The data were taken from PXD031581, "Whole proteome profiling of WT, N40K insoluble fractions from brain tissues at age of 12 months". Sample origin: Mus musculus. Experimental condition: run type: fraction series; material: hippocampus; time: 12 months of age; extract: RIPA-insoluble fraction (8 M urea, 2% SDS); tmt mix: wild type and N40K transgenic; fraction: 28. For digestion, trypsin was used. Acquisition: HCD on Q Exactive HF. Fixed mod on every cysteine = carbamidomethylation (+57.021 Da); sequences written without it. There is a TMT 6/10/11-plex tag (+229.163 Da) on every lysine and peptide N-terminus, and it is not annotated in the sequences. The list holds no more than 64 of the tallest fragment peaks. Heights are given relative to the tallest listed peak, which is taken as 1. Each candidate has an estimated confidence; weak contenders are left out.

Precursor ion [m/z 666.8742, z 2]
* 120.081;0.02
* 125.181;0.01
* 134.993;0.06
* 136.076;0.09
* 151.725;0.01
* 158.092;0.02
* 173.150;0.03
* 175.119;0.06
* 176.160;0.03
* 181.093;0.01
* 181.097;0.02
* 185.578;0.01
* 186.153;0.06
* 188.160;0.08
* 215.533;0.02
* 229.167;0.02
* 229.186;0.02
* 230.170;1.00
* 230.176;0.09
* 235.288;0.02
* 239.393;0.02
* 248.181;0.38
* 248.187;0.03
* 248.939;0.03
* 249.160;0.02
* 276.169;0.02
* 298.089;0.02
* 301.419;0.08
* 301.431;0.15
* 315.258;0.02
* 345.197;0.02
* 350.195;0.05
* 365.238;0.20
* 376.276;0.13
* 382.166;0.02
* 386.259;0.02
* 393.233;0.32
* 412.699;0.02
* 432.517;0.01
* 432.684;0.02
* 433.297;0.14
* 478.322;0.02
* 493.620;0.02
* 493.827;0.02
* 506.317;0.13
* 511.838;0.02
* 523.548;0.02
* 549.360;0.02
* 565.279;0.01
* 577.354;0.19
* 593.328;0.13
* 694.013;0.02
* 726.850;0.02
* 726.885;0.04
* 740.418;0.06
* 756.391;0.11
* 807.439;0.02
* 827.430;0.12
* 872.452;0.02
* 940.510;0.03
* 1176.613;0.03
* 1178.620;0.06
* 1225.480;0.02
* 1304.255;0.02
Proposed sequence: YLAYCGK [0.99]
Modifications: only the fixed ones; Calculated mass: 1331.7313 Da; Precursor mass error: +1.9 ppm; Explained intensity: 60%; Bond coverage: 6 of 6; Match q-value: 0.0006; Protein: Growth arrest-specific protein 1 (Gas1, Q01721); Location: 182-188; Precursor neutral mass: 1331.734 Da; Order taken from the database: none
Annotation: 136.076: Y immonium | 230.170: intact tag | 365.238: a1+ | 376.276: y1+ | 393.233: b1+ | 433.297: y2+ | 478.322: a2+ | 506.317: b2+ | 549.360: a3+ | 577.354: b3+ | 593.328: y3+ | 740.418: b4+ | 756.391: y4+ | 827.430: y5+ | 940.510: y6+